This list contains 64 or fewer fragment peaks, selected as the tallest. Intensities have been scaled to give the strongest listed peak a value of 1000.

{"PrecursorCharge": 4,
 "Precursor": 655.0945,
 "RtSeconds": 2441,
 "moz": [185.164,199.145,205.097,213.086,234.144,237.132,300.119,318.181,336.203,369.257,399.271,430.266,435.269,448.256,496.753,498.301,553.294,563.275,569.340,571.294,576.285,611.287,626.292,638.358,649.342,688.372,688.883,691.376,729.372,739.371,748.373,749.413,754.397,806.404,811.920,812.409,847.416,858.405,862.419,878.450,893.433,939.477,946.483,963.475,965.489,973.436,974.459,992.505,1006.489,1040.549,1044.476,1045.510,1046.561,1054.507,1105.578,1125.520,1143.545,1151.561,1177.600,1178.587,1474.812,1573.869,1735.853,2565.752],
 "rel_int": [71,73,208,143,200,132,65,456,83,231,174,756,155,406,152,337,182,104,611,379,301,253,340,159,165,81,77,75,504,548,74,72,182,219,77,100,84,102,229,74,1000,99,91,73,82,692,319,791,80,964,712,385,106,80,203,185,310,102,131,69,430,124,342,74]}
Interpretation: RLVEAC(+57.02)EDAVVVVHPGGHYVPVSK
Posterior probability: 0.99
Modifications: carbamidomethylation on C6; Calculated mass: 2616.3482 Da; Explained intensity: 45%; Species: Sordaria macrospora; Precursor neutral mass: 2616.349 Da; Order taken from the database: R1-V3, P15-H18, Y19-V20, P21-V22, S23-K24
Fragment ions: 1040.55 -> y10; 430.27 -> y4; 1044.48 -> b9; 973.44 -> b8; 569.34 -> b5; 729.37 -> b6; 1474.81 -> y14; 498.30 -> b4; 1143.55 -> b10; 611.29 -> int. PGGHYV; 369.26 -> b3; 234.14 -> y2; 1125.52 -> b10-H2O; 435.27 -> int. VVVH; 237.13 -> int. VH; 1177.60 -> y11; 1573.87 -> y15; 563.28 -> b10-H2O++; 858.41 -> b7; 336.20 -> int. VVH; 688.37 -> y13++; 199.15 -> int. VV; 963.48 -> b18++

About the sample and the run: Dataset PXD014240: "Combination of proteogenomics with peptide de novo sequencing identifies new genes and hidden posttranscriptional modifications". The material is from Sordaria macrospora. Conditions of this sample: strain: R19027 (wild type); genotype: wild type; genome: PRJNA391581; material: mycelium; time: 7 days; medium: BMM liquid medium; method: trypsin digestion, pH 8. Protein digestion was performed with trypsin.